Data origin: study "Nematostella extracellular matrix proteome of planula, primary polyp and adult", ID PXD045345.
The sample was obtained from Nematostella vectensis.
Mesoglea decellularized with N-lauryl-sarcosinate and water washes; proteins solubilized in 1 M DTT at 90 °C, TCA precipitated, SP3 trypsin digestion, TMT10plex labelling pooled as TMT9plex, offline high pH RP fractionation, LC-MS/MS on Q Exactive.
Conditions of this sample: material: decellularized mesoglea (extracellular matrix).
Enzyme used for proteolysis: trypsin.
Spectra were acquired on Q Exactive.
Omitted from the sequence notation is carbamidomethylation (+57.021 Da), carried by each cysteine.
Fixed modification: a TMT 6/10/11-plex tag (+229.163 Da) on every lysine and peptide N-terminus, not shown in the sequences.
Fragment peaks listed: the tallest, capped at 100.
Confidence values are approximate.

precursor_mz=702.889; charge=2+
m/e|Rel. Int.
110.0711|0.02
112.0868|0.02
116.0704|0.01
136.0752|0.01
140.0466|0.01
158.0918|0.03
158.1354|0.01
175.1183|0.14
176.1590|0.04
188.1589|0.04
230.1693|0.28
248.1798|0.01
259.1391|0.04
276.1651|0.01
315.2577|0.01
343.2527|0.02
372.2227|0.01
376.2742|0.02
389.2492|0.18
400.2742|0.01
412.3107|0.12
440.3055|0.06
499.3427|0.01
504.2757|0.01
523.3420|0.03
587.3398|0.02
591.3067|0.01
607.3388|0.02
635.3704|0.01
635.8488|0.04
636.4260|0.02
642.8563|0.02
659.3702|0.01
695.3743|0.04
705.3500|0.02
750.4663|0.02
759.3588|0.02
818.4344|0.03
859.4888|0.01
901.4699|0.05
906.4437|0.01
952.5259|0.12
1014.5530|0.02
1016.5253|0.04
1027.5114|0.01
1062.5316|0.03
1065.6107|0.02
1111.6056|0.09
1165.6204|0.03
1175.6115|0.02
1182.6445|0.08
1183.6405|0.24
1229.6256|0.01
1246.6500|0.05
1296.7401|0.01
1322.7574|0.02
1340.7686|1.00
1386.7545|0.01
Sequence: PIM[Oxidation]LNSDLTR, fairly high, 90%
Mods: oxidation on M3 | Formula: C57[13C]4H106N15[15N]O19S | Theoretical neutral mass: 1403.7645 Da | Matched intensity: 41% | Measured neutral mass: 1403.763 Da | Stretches of unproven order: P1-I2
Fragment assignments:
- y1, 175.1183
- y2, 276.1651
- y3, 389.2492
- y4, 504.2757
- y5, 591.3067
- y6, 705.3500
- y7, 818.4344
- b2, 440.3055
- b3, 587.3398
- b7, 1016.5253
- y1-NH3, 158.0918
- y2-NH3, 259.1391
- y3-NH3, 372.2227
- y8-CH4SO, 901.4699
- y9-CH4SO, 1014.5530
- b3-CH4SO, 523.3420
- b4-CH4SO, 636.4260
- b5-CH4SO, 750.4663
- b7-CH4SO, 952.5259
- b8-CH4SO, 1065.6107
- b8-H2O, 1111.6056
- a2, 412.3107
- imm. R-NH3, 112.0868
- intact tag, 230.1693